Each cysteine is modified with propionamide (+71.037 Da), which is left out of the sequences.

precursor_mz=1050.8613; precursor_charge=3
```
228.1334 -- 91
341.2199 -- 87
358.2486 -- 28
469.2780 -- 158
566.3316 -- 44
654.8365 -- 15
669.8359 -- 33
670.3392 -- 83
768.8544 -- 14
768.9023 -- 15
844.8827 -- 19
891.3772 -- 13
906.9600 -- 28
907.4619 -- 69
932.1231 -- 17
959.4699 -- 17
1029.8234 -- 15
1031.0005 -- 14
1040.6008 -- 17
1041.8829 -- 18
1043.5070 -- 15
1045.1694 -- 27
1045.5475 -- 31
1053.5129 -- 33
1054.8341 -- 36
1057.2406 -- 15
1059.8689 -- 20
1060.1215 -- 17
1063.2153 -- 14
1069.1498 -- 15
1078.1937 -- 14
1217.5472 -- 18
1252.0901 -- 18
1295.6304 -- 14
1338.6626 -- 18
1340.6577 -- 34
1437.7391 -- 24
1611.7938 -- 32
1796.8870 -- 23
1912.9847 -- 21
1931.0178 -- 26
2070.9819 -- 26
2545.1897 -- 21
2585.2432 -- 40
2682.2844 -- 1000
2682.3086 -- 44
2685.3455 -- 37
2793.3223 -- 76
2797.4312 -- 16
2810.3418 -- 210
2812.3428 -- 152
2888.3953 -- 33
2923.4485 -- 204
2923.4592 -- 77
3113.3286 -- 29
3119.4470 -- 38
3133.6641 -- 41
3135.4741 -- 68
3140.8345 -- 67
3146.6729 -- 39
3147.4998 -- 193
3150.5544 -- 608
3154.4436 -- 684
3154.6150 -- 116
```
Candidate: NIIQPPSCVLHYYNVPLCVTEETFTK
Match confidence: 60%
Precursor neutral mass: 3149.562 Da
Labelled peaks:
m/z 1338.6626: y11
m/z 669.8359: y11++
m/z 1437.7391: y12 +V
m/z 2585.2432: y21
m/z 2682.2844: y22 +P
m/z 2810.3418: y23 +Q
m/z 2923.4485: y24 +I
m/z 228.1334: b2 +NI
m/z 341.2199: b3 +I
m/z 469.2780: b4 +Q
m/z 566.3316: b5 +P
m/z 906.9600: b15++
m/z 2793.3223: y23-NH3
m/z 3150.5544: p

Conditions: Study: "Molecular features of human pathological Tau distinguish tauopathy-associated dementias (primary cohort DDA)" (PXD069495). The sample analysed here came from Homo sapiens. Conditions of this sample: material: cerebral cortex; clinical group: chronic traumatic encephalopathy; extract: sarkosyl-insoluble fraction. Proteolysis: trypsin. For these measurements the instrument was timsTOF Pro.